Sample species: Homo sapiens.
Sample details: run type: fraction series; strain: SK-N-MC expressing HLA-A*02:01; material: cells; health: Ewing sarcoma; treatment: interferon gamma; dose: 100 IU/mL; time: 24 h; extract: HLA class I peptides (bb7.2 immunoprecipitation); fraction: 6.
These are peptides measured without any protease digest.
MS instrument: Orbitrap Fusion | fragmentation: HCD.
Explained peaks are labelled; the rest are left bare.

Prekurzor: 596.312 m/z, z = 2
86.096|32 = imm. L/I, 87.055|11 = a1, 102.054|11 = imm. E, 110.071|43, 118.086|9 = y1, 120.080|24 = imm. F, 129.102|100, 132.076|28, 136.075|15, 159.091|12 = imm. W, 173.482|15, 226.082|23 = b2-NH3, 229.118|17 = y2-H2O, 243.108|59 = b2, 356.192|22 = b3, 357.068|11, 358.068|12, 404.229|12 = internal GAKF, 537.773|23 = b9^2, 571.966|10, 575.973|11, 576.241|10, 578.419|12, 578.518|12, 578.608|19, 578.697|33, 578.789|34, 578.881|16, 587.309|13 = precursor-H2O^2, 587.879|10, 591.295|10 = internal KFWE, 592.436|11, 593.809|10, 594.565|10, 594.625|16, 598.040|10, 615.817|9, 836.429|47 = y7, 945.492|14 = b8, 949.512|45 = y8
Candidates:
  NQIGAKFWEV	0.90
Modified residues: none
Chemical formula: C56H82N14O15
Intensity explained: 46%
Bonds covered: 4 of 9
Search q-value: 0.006
Precursor neutral mass: 1190.609 Da